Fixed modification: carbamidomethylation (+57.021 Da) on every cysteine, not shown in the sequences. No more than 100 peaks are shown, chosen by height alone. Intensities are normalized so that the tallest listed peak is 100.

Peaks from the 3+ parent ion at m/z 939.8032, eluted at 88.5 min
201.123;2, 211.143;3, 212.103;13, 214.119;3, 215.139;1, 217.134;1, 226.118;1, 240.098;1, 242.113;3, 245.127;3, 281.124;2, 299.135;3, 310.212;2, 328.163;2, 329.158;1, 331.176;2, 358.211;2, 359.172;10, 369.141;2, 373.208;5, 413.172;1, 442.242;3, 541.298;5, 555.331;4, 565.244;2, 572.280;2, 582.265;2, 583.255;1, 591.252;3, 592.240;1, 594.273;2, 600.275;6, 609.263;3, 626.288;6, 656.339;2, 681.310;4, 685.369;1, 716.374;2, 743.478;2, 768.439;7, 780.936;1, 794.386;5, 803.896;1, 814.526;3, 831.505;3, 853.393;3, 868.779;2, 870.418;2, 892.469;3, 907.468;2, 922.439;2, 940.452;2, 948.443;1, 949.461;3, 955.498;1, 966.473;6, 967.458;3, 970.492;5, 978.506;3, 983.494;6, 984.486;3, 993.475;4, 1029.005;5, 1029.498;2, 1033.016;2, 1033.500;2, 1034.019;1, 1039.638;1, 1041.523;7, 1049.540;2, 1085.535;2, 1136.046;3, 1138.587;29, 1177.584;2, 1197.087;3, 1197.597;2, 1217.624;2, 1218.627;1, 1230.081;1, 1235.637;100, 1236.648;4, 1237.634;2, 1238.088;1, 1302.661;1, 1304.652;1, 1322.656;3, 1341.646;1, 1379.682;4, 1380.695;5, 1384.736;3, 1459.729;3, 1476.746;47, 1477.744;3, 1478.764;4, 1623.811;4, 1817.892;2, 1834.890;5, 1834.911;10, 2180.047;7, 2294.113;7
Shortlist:
1. VNNPSNPFIPNFPGSPPASDNVLLN[Ammonia-loss]GR, 70%
Fragment ions: 329.158 y3+ | 442.242 y4+ | 555.331 y5+ | 768.439 y7+ | 970.492 y9+ | 1041.523 y10+ | 1138.587 y11+ | 1235.637 y12+ | 1322.656 y13+ | 1379.682 y14+ | 1476.746 y15+ | 1623.811 y16+ | 1834.911 y18+ | 1197.087 y23++ | 1302.661 y25++ | 214.119 b2+ | 328.163 b3+ | 626.288 b6+ | 870.418 b8+ | 983.494 b9+ | 1341.646 b12+ | 1217.624 y12-H2O+ | 1304.652 y13-H2O+ | 1459.729 y15-NH3+ | 803.896 y16-NH3++ | 1817.892 y18-NH3+ | 609.263 b6-NH3+ | 853.393 b8-NH3+ | 966.473 b9-NH3+ | 1177.584 b11-NH3+ | 955.498 a9+ | 211.143 IP internal | 212.103 NP internal | 217.134 PF-CO internal | 242.113 PGS internal | 245.127 PF internal | 281.124 NPS-H2O internal | 299.135 NPS internal | 358.211 PFI internal | 359.172 NPF internal | 600.275 PNFPGS internal | 656.339 PSNPFI internal | 716.374 PFIPNF internal | 1197.597 y23++ isotope | 1218.627 y12-H2O+ isotope | 1236.648 y12+ isotope | 1380.695 y14+ isotope | 1477.744 y15+ isotope

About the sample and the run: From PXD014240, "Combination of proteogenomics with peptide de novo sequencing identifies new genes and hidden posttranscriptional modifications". Organism of origin: Sordaria macrospora. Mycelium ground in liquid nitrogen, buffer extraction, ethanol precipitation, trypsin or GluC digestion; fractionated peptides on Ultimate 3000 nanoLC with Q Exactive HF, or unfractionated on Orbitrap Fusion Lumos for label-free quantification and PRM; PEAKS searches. Experimental condition: strain: R19027 (wild type); genotype: wild type; genome: PRJNA391581; material: mycelium; time: 7 days; medium: BMM liquid medium; method: trypsin digestion, pH 8. Digestion of the proteins employed trypsin.